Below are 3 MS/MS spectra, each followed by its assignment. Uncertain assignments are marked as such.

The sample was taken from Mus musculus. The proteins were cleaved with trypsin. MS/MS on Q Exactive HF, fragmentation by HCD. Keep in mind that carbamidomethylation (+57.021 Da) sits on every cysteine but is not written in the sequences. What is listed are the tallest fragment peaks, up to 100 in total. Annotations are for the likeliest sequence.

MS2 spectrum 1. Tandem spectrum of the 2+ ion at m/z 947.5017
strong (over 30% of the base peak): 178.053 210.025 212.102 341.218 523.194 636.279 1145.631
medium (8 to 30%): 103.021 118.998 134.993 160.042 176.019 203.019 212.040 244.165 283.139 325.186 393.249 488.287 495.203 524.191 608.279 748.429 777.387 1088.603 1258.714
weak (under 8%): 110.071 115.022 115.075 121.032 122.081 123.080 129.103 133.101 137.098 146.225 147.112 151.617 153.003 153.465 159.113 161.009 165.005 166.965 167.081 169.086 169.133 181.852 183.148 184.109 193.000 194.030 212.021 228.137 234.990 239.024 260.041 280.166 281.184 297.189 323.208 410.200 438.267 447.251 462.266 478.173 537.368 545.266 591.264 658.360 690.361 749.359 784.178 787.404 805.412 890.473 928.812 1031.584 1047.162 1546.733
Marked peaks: y1 at 147.112; y2 at 244.165; y3 at 341.218; y4 at 488.287; y6 at 748.429; y9 at 1031.584; y10 at 1088.603; y11 at 1145.631; y12 at 1258.714; b5 at 523.194; b6 at 636.279; b7 at 749.359; y1-H2O at 129.103; y3-H2O at 323.208; a5 at 495.203; int(GGP) at 212.102; int(LGGP) at 325.186
Top candidate: CPAPN[-17.0265]LLGGPSVFIFPPK
Chance of being right: 0.70

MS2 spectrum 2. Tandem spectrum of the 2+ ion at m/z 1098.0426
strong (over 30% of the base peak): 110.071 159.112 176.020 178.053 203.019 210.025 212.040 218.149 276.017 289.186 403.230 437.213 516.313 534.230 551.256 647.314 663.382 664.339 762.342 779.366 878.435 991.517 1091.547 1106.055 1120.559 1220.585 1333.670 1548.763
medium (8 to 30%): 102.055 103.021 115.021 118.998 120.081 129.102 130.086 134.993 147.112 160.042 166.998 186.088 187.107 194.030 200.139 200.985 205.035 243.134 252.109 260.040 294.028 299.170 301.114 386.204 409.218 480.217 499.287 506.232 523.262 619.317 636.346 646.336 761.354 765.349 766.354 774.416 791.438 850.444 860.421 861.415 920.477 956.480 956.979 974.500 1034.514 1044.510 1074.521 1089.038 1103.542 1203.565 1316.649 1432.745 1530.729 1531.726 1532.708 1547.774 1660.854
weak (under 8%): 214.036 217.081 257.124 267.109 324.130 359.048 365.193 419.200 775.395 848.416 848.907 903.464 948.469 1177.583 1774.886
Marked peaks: no ion series assigned
Top candidate: no confident match

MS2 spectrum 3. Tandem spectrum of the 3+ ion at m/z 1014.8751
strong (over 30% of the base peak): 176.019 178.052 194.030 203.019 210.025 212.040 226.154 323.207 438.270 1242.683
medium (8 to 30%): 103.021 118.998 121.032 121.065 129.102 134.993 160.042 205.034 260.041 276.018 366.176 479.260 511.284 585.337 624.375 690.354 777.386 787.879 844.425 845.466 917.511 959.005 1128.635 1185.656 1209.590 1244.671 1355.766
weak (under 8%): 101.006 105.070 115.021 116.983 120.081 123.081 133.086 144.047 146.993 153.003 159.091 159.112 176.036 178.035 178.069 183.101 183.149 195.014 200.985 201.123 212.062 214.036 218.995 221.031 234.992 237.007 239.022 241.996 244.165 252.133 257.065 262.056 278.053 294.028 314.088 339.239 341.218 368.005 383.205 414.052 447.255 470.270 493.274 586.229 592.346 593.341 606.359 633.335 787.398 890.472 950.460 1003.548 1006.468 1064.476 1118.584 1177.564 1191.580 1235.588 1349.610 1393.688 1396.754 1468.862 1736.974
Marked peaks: y2 at 244.165; y3 at 341.218; y4 at 438.270; y5 at 585.337; y10 at 1128.635; y11 at 1185.656; y11^2 at 593.341; y12 at 1242.683; y13 at 1355.766; y14 at 1468.862; y17 at 1736.974; y18^2 at 917.511; b3 at 339.239; b6 at 624.375; b12 at 1209.590; b16^2 at 787.879; b17^2 at 844.425; y2-H2O at 226.154; y3-H2O at 323.207; b6-H2O at 606.359; b12-H2O at 1191.580; a2 at 183.149; int(PPG) at 252.133; int(PPGN) at 366.176; int(SVFI) at 447.255; int(PPGNI) at 479.260; int(PKPST) at 511.284; int(PPGSSC) at 586.229; int(PPGNIL) at 592.346; immonium F at 120.081
Top candidate: IPKPSTPPGSSCPPGNILGGPSVFIFPPKP
Chance of being right: 0.90
Cleavages seen: 13 of 29
Cleavage: one end was not made by the enzyme
Residues the ladder does not order: I1-K3, P4-T6, P7-C12, P14-N16, P21-I25, K29-P30